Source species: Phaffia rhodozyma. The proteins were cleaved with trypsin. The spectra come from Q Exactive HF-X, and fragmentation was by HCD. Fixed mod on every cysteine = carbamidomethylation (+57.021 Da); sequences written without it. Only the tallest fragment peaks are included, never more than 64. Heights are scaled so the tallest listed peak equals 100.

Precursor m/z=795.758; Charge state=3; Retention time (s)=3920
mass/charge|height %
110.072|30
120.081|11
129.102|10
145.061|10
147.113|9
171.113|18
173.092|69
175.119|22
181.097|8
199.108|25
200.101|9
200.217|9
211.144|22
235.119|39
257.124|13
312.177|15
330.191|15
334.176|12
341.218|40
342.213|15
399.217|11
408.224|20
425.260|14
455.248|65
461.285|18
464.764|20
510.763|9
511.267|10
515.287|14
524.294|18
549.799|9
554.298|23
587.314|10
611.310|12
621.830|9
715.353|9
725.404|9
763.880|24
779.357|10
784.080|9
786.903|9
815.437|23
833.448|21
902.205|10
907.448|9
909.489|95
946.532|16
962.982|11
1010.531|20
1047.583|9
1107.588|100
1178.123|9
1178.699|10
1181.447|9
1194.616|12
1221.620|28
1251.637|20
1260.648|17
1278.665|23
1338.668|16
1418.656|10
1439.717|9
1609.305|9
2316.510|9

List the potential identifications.
HPLLPSSTLTSGSPTPSNSVLHR
Certainty: 0.99
Alternative assignments: nothing close

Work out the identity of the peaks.
- H immonium, 110.072
- internal SG, 145.061
- internal PT-CO, 171.113
- y1, 175.119
- internal PT-H2O, 181.097
- internal PT, 199.108
- internal PL, 211.144
- b2, 235.119
- y2, 312.177
- b3-H2O, 330.191
- b8-H2O²⁺, 408.224
- y3, 425.260
- y8²⁺, 455.248
- b4, 461.285
- b9-H2O²⁺, 464.764
- b10-H2O²⁺, 515.287
- b10²⁺, 524.294
- y10²⁺, 554.298
- b12-H2O²⁺, 587.314
- y6, 725.404
- b8-H2O, 815.437
- b8, 833.448
- y8, 909.489
- b9, 946.532
- y19²⁺, 962.982
- y9, 1010.531
- b10, 1047.583
- y10, 1107.588
- y11, 1194.616
- y12, 1251.637
- b13-H2O, 1260.648
- b13, 1278.665
- y13, 1338.668
- y14, 1439.717

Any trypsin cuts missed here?
It has none.

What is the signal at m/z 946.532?
The peak at m/z 946.532 is assigned to b9, which represents the first 9 residues (HPLLPSSTL), charge 1+.

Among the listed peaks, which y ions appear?
y1, y2, y3, y6, y8, y9, y10, y11, y12, y13, y14 and y19.

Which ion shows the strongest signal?
The peak at m/z 1107.588 is y10: the last 10 residues (PTPSNSVLHR), charge 1+.